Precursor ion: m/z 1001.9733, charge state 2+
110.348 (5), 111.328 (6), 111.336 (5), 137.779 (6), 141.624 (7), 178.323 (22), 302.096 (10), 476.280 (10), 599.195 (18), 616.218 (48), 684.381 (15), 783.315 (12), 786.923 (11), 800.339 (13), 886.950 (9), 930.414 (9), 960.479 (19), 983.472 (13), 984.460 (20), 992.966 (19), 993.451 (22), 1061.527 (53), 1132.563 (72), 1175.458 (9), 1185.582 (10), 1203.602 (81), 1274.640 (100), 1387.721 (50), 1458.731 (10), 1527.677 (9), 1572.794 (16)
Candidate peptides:
- DDAENALAAATFEHATLSR, confident, 99%
PTMs: none; Molecular formula: C84H131N25O32; Explained intensity: 83%; Measured neutral mass: 2001.932 Da
Peak labels:
1274.640	y12
1203.602	y11
1132.563	y10
1061.527	y9
1387.721	y13
616.218	b6
993.451	p-NH3 2+
960.479	y8
992.966	p-H2O 2+
599.195	b6-NH3
1572.794	y15
684.381	y6
800.339	b8
783.315	b8-NH3
476.280	y4
302.096	b3
1185.582	y11-H2O
886.950	y17 2+
1527.677	b15

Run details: Species in the dataset: Yarrowia lipolytica and Rhodotorula toruloides. Experimental condition: strain: IFO0880; material: cells; method: label-free data-dependent acquisition, Orbitrap Fusion Lumos. Proteins were cut into peptides with trypsin. Fragmentation technique: HCD.